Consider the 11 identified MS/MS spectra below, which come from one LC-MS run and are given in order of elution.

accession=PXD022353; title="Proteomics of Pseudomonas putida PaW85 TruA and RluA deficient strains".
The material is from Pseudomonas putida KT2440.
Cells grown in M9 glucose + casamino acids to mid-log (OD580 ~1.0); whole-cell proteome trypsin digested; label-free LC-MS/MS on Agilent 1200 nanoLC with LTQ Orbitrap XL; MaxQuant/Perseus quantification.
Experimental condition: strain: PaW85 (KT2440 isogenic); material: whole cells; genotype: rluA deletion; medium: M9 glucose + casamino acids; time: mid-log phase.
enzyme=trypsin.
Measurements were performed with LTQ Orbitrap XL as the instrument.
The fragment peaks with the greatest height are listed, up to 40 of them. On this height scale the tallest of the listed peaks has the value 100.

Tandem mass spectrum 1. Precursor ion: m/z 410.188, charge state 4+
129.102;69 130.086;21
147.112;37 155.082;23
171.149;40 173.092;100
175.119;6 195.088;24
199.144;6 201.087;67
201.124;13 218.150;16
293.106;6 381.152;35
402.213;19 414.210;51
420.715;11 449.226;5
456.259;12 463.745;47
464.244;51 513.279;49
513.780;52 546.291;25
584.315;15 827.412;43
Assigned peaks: y1-H2O 129.102 | y1 147.112 | b4 381.152 | b2 195.088 | y1-NH3 130.086 | y2 218.150 | y2-NH3 201.124 | y7++ 420.715 | y8++ 449.226
Peptide matches:
  GHADMGATGHEQDIAK: 90%
Calculated monoisotopic mass: 1636.7264 Da
Protein match: dihydrouracil dehydrogenase (NAD(+)) (pydX, Q88FQ1)
Organism: Pseudomonas putida

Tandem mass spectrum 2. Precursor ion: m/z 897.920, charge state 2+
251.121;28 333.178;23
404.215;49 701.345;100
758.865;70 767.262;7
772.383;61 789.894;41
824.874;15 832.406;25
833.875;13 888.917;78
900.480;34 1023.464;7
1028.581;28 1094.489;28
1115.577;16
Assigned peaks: y7 701.345 | precursor-H2O++ 888.917 | y15++ 758.865 | y8 772.383 | y4 404.215 | y9 900.480 | b10 1094.489 | a2 251.121 | y10 1028.581 | y16++ 832.406 | y3 333.178 | b16++ 824.874 | b9 1023.464 | b7 767.262
Peptide matches:
  MFGSNDDKKAPAEAGEK: 99%
Calculated monoisotopic mass: 1793.8254 Da
Protein match: Signal recognition particle receptor FtsY (ftsY, Q88CR9)
Organism: Pseudomonas putida

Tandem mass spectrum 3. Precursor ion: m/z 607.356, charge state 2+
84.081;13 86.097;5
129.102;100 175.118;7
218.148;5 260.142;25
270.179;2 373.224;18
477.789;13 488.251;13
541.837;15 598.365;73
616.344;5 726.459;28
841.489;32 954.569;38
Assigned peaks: y6 598.365 | y9 954.569 | y8 841.489 | y7 726.459 | b2 260.142 | b3 373.224 | y10++ 541.837 | y9++ 477.789 | b4 488.251 | K-NH3 immonium 84.081 | y1 175.118 | b5 616.344 | L/I immonium 86.097
Peptide matches:
  MKLDKPAAIAR: 99%
Calculated monoisotopic mass: 1212.7013 Da
Protein match: Uncharacterized protein (PP_4562, Q88EA4)
Organism: Pseudomonas putida

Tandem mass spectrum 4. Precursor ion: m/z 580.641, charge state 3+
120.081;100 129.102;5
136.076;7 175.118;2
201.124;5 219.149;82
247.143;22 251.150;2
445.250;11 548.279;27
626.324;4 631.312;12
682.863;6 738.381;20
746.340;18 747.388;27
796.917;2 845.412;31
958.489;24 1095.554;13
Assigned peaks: F immonium 120.081 | a2 219.149 | y8 845.412 | y10++ 548.279 | y14++ 747.388 | y9 958.489 | b2 247.143 | y14-H2O++ 738.381 | y7 746.340 | y10 1095.554 | y6 631.312 | y4 445.250 | y13++ 682.863 | y12++ 626.324 | internal-HL 251.150 | y15++ 796.917 | y1 175.118
Peptide matches:
  FVELGVHLVDADQAAR: 99%
Calculated monoisotopic mass: 1738.9002 Da
Protein match: Dephospho-CoA kinase (coaE, Q88Q65)
Organism: Pseudomonas putida

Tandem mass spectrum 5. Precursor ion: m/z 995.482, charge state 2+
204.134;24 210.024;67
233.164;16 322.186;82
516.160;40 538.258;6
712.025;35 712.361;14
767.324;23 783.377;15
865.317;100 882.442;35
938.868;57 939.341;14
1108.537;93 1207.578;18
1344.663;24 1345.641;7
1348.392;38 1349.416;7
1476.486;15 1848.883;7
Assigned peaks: y10 1108.537 | y2 322.186 | b8 882.442 | y12 1344.663 | y7 767.324 | y11 1207.578 | b7 783.377 | y4 538.258
Peptide matches:
  LINSSMHVLEVGGDTDFR: 90%
Calculated monoisotopic mass: 1988.9626 Da
Protein match: Cell division protein ZapE (PP_2352, Q88KD8)
Organism: Pseudomonas putida

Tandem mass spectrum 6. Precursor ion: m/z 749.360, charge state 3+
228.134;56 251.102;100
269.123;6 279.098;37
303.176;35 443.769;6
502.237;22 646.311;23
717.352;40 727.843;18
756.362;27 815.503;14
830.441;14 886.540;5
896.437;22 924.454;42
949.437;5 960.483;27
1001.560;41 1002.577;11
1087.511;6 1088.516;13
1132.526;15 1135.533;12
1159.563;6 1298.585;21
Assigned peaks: b9 924.454 | y6 717.352 | y2 303.176 | b7 756.362 | y5 646.311 | y7 830.441 | y9 1088.516 | y10 1159.563 | b10 1087.511
Peptide matches:
  ADRLANDPAYAEELADLDQR: 90%
Calculated monoisotopic mass: 2245.0611 Da
Protein match: GTPase Obg (obg, Q88Q08)
Organism: Pseudomonas putida

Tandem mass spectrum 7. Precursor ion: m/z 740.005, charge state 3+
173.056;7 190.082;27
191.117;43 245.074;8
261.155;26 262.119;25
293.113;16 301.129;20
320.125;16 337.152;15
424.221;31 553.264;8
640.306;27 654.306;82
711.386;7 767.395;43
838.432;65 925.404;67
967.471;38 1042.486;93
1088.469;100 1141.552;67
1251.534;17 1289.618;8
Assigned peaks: b8 1088.469 | y5 654.306 | b7 925.404 | y7 838.432 | a2 191.117 | y6 767.395 | y8 967.471 | y3 424.221 | y2 261.155 | b9 1251.534 | internal-YE 293.113 | y4 553.264
Peptide matches:
  AFEERYEYYEALTEYNK: 99%
Calculated monoisotopic mass: 2216.9902 Da
Protein match: Ribonucleoside-diphosphate reductase (nrdA, Q88NM8)
Organism: Pseudomonas putida

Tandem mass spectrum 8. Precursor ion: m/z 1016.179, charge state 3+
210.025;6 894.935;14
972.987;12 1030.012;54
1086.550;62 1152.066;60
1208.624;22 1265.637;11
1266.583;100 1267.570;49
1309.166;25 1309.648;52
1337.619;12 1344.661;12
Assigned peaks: y21++ 1086.550 | y22++ 1152.066 | y20++ 1030.012 | y25++ 1309.166 | y23++ 1208.624 | y17++ 894.935 | y26++ 1344.661 | y19++ 972.987 | y24++ 1265.637
Peptide matches:
  SGITASNLMINGVSAQTLSANAANEREQAK: 90%
Calculated monoisotopic mass: 3045.5149 Da
Protein match: Uncharacterized protein (PP_3795, Q88GC9)
Organism: Pseudomonas putida

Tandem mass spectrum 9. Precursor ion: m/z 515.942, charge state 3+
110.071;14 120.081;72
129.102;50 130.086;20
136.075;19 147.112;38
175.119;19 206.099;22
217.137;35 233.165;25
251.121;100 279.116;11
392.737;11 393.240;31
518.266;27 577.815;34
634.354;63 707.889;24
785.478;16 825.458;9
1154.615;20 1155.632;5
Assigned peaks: a2 251.121 | F immonium 120.081 | y10++ 634.354 | y1-H2O 129.102 | y1 147.112 | y9++ 577.815 | y11++ 707.889 | y1-NH3 130.086 | y9 1154.615 | Y immonium 136.075 | b2 279.116 | y6 825.458
Peptide matches:
  MFLSELYRYPVK: 90%
Calculated monoisotopic mass: 1544.8061 Da
Protein match: MOSC domain-containing protein (PP_2129, Q88L08)
Organism: Pseudomonas putida

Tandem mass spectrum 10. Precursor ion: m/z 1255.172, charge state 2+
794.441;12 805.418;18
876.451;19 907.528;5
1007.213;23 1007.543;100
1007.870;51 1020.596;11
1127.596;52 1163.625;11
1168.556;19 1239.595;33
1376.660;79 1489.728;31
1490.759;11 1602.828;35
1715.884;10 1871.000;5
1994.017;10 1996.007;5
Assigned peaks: y12 1376.660 | y20++ 1127.596 | y14 1602.828 | y11 1239.595 | y13 1489.728 | y10 1168.556 | y8 876.451 | y7 805.418 | b8 794.441 | b10 1020.596 | y15 1715.884 | b9 907.528
Peptide matches:
  AIAPQAEIILLHAYEAPFEASVR: 90%
Calculated monoisotopic mass: 2508.3377 Da
Protein match: Universal stress protein family (PP_2648, Q88JK1)
Organism: Pseudomonas putida

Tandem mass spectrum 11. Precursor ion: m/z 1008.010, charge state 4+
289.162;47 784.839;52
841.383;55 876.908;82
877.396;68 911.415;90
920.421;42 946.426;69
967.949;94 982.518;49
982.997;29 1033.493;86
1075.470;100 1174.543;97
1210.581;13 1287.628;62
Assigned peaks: y10 1075.470 | y11 1174.543 | b18-H2O++ 967.949 | b17-H2O++ 911.415 | b19++ 1033.493 | b16++ 876.908 | y9 946.426 | y12 1287.628 | b15++ 841.383 | b14++ 784.839 | y19++ 982.518 | y3 289.162 | b17++ 920.421
Peptide matches:
  VSLGHFDEHC[+57.0215]DVTALASLLPAQGPLLLVENDQTAQGGR: 90%
Calculated monoisotopic mass: 4028.0062 Da
Protein match: Epimerase (kguE, Q88HH8)
Organism: Pseudomonas putida